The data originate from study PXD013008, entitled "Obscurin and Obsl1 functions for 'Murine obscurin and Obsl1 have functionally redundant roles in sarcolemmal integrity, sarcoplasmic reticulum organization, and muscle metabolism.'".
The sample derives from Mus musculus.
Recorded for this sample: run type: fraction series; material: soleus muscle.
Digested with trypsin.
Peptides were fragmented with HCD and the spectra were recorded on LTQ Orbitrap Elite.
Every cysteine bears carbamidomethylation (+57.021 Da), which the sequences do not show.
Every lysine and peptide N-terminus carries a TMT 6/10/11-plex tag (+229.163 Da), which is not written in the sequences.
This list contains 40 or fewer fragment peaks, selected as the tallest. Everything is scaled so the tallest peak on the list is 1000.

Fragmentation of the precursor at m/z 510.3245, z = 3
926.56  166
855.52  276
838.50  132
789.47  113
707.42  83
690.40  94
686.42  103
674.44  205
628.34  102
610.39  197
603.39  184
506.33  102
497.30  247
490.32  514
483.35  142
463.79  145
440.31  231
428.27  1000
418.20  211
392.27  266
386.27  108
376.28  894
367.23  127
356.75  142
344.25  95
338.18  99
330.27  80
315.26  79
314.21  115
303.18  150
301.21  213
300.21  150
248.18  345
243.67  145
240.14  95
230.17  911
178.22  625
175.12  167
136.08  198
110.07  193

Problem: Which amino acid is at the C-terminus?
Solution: K, lysine.

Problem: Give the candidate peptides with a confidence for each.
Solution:
* RQIIDAINK | 0.99

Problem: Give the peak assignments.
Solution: {"b_5^2": 428.27, "intact tag": 230.17, "y_1": 376.28, "y_2": 490.32, "b_5": 855.52, "b_2-NH3": 497.30, "y_4": 674.44, "b_3-NH3": 610.39, "b_6": 926.56, "b_6^2": 463.79, "b_5-NH3": 838.50, "b_3^2": 314.21, "y_5": 789.47, "b_1": 386.27}

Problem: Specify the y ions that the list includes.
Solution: y1, y2, y4 and y5.

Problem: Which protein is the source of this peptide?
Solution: Collagen alpha-3(VI) chain (Col6a3, E9PWQ3), residues 1697 to 1705.